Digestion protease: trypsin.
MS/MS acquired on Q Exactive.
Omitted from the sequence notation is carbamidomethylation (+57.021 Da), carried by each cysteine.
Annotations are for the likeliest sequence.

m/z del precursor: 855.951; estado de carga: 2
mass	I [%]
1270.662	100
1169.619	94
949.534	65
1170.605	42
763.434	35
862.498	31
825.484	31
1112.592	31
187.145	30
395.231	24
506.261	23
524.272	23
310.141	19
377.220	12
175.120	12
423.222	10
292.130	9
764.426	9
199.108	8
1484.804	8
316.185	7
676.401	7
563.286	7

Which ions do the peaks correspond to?
175.120 → y1
676.401 → y6
763.434 → y7
862.498 → y8
949.534 → y9
1112.592 → y10
1169.619 → y11
1270.662 → y12
1484.804 → y14
310.141 → b3-H2O
423.222 → b4-H2O
524.272 → b5-H2O
199.108 → a2
316.185 → internal-TIT

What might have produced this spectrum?
EPTITGYSVSTSLTVR [99%]

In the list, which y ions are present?
y1, y6, y7, y8, y9, y10, y11, y12 and y14.